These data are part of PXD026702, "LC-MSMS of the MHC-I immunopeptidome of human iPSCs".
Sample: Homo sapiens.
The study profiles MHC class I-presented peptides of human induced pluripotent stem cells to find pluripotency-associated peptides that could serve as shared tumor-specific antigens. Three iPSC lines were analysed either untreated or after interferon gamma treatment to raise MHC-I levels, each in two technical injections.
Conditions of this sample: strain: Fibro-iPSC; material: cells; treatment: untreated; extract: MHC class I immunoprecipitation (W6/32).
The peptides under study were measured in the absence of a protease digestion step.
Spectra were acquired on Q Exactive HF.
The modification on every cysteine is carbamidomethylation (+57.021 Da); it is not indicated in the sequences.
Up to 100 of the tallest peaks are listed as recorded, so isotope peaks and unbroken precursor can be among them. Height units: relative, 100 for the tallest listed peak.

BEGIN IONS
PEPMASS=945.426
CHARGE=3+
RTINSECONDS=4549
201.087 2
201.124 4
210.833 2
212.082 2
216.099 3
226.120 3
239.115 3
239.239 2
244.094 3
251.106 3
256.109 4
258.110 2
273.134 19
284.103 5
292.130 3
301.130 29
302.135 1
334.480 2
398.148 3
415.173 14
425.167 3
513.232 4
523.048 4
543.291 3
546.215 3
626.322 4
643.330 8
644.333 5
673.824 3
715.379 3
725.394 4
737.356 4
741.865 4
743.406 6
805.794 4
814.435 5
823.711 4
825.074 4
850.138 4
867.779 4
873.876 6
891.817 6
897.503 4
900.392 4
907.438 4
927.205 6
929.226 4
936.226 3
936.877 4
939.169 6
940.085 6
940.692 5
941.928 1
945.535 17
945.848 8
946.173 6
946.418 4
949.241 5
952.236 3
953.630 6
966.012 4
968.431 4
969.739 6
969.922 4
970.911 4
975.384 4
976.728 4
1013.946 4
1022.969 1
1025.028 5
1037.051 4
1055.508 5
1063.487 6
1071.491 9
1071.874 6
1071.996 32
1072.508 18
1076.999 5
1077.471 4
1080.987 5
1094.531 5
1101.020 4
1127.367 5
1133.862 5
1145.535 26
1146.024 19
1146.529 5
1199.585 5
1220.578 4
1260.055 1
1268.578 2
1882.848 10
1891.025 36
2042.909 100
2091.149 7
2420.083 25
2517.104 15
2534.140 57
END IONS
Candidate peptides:
* NWNMFVGSQATNYGEDLTRHHDEL [very likely, 90%]
Mods: none | Share of listed intensity explained: 38% | Bonds covered: 7 of 23 | From protein: Reticulocalbin-3 (RCN3, Q96D15) | Location: 305-328 | Organism: Homo sapiens | Stretches of unproven order: N1-W2, G7-L17, T18-H20, H21-L24
Fragment annotation: int(SQ) 216.099 | a(2) 273.134 | b(2)-NH3 284.103 | b(2) 301.130 | b(2) M+1 302.135 | b(3)-NH3 398.148 | b(3) 415.173 | y(4) 513.232 | b(4) 546.215 | y(7) 907.438 | y(19)(2+) 1071.491 | y(18) 2042.909 | y(21) 2420.083 | y(22)-NH3 2517.104 | y(22) 2534.140